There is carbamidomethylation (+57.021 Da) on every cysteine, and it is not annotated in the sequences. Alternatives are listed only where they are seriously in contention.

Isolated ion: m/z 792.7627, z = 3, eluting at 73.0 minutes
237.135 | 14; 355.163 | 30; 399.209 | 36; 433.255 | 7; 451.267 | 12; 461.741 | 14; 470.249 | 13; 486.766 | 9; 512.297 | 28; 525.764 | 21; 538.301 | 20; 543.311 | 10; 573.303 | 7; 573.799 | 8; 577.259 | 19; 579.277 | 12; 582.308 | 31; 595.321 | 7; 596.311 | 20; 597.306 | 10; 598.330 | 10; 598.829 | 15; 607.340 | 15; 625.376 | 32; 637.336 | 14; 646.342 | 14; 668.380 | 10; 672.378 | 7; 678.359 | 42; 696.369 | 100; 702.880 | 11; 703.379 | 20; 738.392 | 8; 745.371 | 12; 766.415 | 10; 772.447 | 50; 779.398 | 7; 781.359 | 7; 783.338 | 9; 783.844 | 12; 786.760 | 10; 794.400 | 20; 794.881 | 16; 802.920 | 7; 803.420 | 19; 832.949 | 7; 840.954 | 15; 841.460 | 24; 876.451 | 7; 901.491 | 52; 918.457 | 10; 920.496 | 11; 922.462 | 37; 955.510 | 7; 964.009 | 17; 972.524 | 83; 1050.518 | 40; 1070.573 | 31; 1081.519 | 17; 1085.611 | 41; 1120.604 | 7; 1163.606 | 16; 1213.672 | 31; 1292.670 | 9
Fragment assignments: y3 +HSR at 399.209; y4 +I at 512.297; y5 +L at 625.376; y6 +F at 772.447; y7 +E at 901.491; y8 +A at 972.524; y8 2+ at 486.766; y9 +L at 1085.611; y9 2+ at 543.311; y10 +Q at 1213.672; y10 2+ at 607.340; y14 2+ at 840.954; y19 2+ at 1070.573; b2 +HV at 237.135; b4 +TI at 451.267; b5 +S at 538.301; b6 +G at 595.321; b7 +T at 696.369; b9 +PE at 922.462; b9 2+ at 461.741; b10 +Q at 1050.518; b10 2+ at 525.764; b11 +I at 1163.606; b11 2+ at 582.308; b12 2+ +Q at 646.342; b13 2+ +L at 702.880; b14 2+ +A at 738.392; b15 2+ +E at 802.920; b16 2+ +F at 876.451; y8-NH3 at 955.510; y10-H2O 2+ at 598.330; y10-NH3 2+ at 598.829; b4-H2O at 433.255; b7-H2O at 678.359; b11-H2O 2+ at 573.303; b11-NH3 2+ at 573.799; b12-H2O 2+ at 637.336; b15-NH3 2+ at 794.400; precursor-H2O 3+ at 786.760; int(PEQ) at 355.163; y14 2+ 13C at 841.460
Candidate sequences:
- HVTISGTPEQIQLAEFLIHSR: 99%
Intensity explained: 78%
Bonds covered: 15 of 20
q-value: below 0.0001
Order not fixed by the main ion series: H1-V2, T3-I4, P8-E9, H19-R21

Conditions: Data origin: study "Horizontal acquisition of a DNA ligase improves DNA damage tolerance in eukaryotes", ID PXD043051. The specimen is from Adineta vaga. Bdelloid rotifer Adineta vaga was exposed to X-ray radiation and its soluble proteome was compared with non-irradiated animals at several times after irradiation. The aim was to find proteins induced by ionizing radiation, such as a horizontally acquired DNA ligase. Conditions of this sample: material: whole animal soluble protein extract. Digestion of the proteins employed trypsin. Tandem mass spectra were obtained on timsTOF Pro.